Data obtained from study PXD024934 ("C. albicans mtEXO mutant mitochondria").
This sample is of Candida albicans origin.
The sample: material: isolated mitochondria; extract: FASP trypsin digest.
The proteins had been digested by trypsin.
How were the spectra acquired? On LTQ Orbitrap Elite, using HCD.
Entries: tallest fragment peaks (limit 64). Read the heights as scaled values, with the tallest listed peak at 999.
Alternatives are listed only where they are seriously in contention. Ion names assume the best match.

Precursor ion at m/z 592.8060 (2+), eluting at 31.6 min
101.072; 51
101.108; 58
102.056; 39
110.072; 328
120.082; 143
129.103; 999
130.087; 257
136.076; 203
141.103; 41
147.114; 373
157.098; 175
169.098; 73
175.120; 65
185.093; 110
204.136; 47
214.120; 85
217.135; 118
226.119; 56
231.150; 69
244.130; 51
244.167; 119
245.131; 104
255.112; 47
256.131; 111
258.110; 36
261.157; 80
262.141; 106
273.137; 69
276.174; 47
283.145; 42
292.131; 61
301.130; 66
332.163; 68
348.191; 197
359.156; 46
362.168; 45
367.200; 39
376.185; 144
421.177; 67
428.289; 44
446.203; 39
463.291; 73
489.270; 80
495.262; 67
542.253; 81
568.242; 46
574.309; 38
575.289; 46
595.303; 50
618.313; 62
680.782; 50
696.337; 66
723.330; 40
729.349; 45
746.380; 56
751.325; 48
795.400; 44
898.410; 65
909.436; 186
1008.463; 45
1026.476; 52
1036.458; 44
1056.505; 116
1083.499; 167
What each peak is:
m/z 147.114: y1 +K
m/z 262.141: y2 +D
m/z 376.185: y3 +N
m/z 489.270: y4 +I
m/z 618.313: y5 +E
m/z 909.436: y7 +YQ
m/z 1056.505: y8 +F
m/z 276.174: b2 +KF
m/z 696.337: b5 +YQE
m/z 129.103: y1-H2O
m/z 130.087: y1-NH3
m/z 244.130: y2-H2O
m/z 359.156: y3-NH3
m/z 729.349: y6-NH3
m/z 101.108: a1
m/z 421.177: internal YQE
m/z 568.242: internal FYQE
m/z 101.072: immonium Q
m/z 102.056: immonium E
m/z 120.082: immonium F
m/z 136.076: immonium Y
Possible sequences: {"KFYQEINDK": "99%"}
Theoretical neutral mass: 1183.5873 Da; Precursor mass error: +8.5 ppm; Share of listed intensity explained: 49%; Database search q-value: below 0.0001; From protein: Cso99p (CSO99, A0A1D8PML8); Organism: Candida albicans; Order not shown by the fragments: Y3-Q4